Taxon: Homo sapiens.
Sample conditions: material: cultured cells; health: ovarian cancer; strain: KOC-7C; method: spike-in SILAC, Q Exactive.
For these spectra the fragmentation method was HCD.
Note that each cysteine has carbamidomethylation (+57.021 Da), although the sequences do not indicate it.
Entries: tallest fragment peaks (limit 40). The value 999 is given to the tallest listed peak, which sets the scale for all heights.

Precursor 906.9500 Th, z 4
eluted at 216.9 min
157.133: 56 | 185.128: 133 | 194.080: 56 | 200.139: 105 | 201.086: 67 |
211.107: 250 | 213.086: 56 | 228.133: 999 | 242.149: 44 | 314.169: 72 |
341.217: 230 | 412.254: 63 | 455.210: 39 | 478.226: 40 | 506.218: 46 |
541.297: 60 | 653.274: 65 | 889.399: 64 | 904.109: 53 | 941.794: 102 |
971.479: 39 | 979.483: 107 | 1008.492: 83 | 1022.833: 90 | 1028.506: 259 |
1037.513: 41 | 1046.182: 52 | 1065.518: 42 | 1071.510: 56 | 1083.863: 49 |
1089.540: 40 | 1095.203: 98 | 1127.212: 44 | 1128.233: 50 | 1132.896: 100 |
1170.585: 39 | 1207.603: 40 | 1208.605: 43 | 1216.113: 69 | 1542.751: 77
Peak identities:
653.274 → y5
889.399 → y7 +HV
1542.751 → y27(2+)
228.133 → b2 +VQ
341.217 → b3 +L
412.254 → b4 +A
541.297 → b5 +E
211.107 → b2-17
200.139 → a2
157.133 → internal LA-28
185.128 → internal LA
201.086 → internal AE
213.086 → internal PD
242.149 → internal QL
314.169 → internal LAE
455.210 → internal EPDL
Sequence: VQLAEPDLEQAAHLIQALSN(+0.98)HEDVIHVYDNIE
Confidence in the match: 0.20
Could also be: VQLAEPDLEQAAHLIQALSNHEDVIHVYDNIE picked at isotope +1 [0.20]; VQLAEPDLEQAAHLIQ(+0.98)ALSNHEDVIHVYDNIE [0.10]; VQLAEPDLEQ(+0.98)AAHLIQALSNHEDVIHVYDNIE [0.10]; other [0.40]
Neutral mass: 3623.771 Da